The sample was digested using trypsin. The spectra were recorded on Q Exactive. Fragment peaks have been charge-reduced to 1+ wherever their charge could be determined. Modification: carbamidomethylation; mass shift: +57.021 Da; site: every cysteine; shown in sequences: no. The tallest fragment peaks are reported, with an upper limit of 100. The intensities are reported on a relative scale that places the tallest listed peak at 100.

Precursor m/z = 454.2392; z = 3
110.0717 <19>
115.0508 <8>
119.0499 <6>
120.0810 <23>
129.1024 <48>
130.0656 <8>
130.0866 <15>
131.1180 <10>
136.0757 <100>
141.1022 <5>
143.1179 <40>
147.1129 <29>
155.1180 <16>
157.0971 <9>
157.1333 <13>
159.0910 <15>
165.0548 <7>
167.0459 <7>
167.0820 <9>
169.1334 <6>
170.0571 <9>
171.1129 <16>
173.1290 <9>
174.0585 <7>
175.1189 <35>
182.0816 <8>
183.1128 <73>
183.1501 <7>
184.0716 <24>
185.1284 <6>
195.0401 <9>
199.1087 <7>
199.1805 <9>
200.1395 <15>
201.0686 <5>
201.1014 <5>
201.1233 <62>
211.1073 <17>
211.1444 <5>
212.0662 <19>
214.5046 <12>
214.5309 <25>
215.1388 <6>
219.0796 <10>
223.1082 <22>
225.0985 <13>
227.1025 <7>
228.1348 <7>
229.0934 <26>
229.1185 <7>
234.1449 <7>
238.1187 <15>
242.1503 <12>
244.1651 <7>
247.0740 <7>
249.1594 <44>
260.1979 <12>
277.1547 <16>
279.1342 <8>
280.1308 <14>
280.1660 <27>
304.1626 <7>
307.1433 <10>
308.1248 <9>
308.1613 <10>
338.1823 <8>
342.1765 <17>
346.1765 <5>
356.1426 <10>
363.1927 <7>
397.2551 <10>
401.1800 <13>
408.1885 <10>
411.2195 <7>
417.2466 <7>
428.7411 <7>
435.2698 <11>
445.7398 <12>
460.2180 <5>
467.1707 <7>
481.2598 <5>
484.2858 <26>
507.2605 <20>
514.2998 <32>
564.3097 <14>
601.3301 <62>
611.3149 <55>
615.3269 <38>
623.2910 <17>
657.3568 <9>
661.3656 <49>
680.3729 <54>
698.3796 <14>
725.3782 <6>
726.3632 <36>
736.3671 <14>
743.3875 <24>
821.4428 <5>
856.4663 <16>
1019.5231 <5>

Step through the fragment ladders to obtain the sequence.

A neutral mass of 1359.696 Da follows from the precursor at m/z 454.2392 with charge 3+.

The y series goes from the C-terminus, and its starting value is water plus a proton (19.018):
y1 147.1129: +128.0951 = K
y2 260.1979: +113.0850 = L/I
y3 397.2551: +137.0572 = H
y4 484.2858: +87.0307 = S
y5 615.3269: +131.0411 = M
y6 743.3875: +128.0606 = Q
y7 856.4663: +113.0788 = L/I
y8 1019.5231: +163.0568 = Y
Taking the last y ion from MH+ leaves 341.18 = residues not identified by this step

b series, read from the N-terminus, beginning at a proton (1.007):
b2 229.0934: +228.0861 = a gap that could be M + P, or N + N
b3 342.1765: +113.0831 = L/I

So far the sequence reads (228.0861 Da)LYLQMSHLK, with masses in place of the unread parts. L stands for leucine or isoleucine, which have the same mass.

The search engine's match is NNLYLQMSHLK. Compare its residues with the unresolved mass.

Gap 228.0861 -> NN (228.086)
Peptide mass: 1359.697 Da (calculated).

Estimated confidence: 0.99
Explained peaks:
ion	m/z
imm Y	136.08
y(1)-H2O	129.10
y(5)	615.33
y(6)-NH3	726.36
y(1)	147.11
y(4)	484.29
b(2)	229.09
y(6)	743.39
imm H	110.07
b(2)-NH3	212.07
b(3)	342.18
y(7)	856.47
y(1)-NH3	130.09
y(2)	260.20
y(3)	397.26
int(SHL)	338.18
y(7)^2+	428.74
y(6)-H2O^2+	363.19
y(6)-H2O	725.38
a(2)	201.10
y(8)	1019.52
int(LQMS)	460.22